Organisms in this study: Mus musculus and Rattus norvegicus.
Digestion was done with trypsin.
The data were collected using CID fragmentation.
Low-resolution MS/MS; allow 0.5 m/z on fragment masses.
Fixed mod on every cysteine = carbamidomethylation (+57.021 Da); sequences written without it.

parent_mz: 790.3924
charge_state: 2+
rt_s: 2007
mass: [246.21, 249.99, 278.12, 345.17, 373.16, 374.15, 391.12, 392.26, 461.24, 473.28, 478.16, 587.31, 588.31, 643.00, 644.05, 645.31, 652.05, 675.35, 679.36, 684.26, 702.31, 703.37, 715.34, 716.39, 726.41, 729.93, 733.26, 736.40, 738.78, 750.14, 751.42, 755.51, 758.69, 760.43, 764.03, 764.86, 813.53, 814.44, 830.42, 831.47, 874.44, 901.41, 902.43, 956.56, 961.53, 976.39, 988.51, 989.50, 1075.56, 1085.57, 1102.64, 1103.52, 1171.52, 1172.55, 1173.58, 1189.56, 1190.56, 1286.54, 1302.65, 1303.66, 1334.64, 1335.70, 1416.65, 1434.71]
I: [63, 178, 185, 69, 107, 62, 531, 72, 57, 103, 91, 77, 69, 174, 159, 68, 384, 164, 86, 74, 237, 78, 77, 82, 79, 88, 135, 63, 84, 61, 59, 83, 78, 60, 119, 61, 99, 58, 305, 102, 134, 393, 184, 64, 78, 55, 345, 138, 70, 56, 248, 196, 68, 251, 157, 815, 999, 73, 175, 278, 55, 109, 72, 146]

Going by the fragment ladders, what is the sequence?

The precursor is at m/z 790.3924, its charge is 2+, and its neutral mass is 1578.770 Da.

y ladder (C-terminus first), start = water + proton (19.018):
y2 246.21: +227.19 = possibly A + R, or K/Q + V, or L/I + N
y3 345.17: +98.96 = V
y 473.28: +128.11 = possibly K/Q, or A + G
y 587.31: +114.03 = N
y 702.31: +115.00 = perhaps D
y 830.42: +128.11 = K/Q
y 901.41: +70.99 = A
y 988.51: +87.10 = S
y 1102.64: +114.13 = N
y 1189.56: +86.92 = S
y 1302.65: +113.09 = L/I
What remains between the final y ion and the whole peptide (MH+)? 277.13 = possibly N + Y

Take a proton (1.007) as the start and read the b series from the N-terminus:
b2 278.12: +277.11 = possibly N + Y
b3 391.12: +113.00 = L/I
b4 478.16: +87.04 = S
b6 679.36: +201.20 = possibly N + S
b 1334.64: +655.28 = a gap that this step does not resolve
Subtract the last b ion from the whole peptide (MH+, less water): 227.13 = possibly A + R, or K/Q + V, or L/I + N

From these steps alone: {277.11}LSNSA(K/Q){115.00}N{128.11}V{227.19}. Leu and Ile weigh the same, so both are written L.

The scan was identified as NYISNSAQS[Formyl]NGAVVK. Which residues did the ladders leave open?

NY accounts for the 277.11 gap (calc. 277.106).
S[Formyl] accounts for the 115.00 gap (calc. 115.027).
GA accounts for the 128.11 gap (calc. 128.059).
VK accounts for the 227.19 gap (calc. 227.163).
Whole peptide: calculated 1578.764 Da, measured 1578.770.

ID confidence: fairly high
Fragment assignments: y2 = 246.21, a2 = 249.99, b2 = 278.12, y3 = 345.17, b3-H2O = 373.16, b3 = 391.12, b3 isotope = 392.26, b4-NH3 = 461.24, y5 = 473.28, b4 = 478.16, y6 = 587.31, y13-H2O++ = 643.00, y13++ = 652.05, b6 = 679.36, y7-H2O = 684.26, y7 = 702.31, y7 isotope = 703.37, b7-NH3 or y14++ = 733.26, y8 = 830.42, y8 isotope = 831.47, y9 = 901.41, y9 isotope = 902.43, b9-NH3 = 976.39, y10 = 988.51, y10 isotope = 989.50, y11-NH3 = 1085.57, y11 = 1102.64, y11 isotope = 1103.52, y12-H2O = 1171.52, y12-NH3 = 1172.55, y12-NH3 isotope = 1173.58, y12 = 1189.56, y13 = 1302.65, b13 = 1334.64, b14-NH3 = 1416.65